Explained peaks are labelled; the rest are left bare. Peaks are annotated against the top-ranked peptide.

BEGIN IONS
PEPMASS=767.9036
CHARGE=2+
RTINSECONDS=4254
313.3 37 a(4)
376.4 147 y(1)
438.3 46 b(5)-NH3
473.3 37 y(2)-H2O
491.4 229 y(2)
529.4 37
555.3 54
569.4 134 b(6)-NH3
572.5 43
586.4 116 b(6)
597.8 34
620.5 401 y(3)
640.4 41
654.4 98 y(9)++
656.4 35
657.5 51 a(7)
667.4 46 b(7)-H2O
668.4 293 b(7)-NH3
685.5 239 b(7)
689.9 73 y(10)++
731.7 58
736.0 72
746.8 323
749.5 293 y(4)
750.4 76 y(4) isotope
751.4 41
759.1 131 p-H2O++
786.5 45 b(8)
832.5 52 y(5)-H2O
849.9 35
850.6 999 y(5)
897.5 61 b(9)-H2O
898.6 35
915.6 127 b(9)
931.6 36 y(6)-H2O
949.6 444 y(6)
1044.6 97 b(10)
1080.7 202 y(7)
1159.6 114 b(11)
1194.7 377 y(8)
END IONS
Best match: GVAINMVTEEDK(tmt) - 99%
Calculated monoisotopic mass: 1533.7911 Da
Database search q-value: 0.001
Source protein: Eukaryotic initiation factor 4A-I (EIF4A1, P60842)
Position in protein: 370-381
Taxon: Homo sapiens
Order not shown by the fragments: G1-V2

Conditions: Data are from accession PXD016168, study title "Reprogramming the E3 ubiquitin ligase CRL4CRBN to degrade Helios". Sample organism: Homo sapiens. Sample conditions: run type: fraction series; strain: Jurkat; material: cells; health: T-cell acute lymphoblastic leukemia cell line; time: 4 hours; tmt channels: vehicle (DMSO) x3, ALV1 1 µM, ALV2 1 µM; fraction: 18. Protease: trypsin. Which instrument and fragmentation? Orbitrap Fusion Lumos and CID. Fragments were measured at unit resolution, so match them within 0.5 m/z.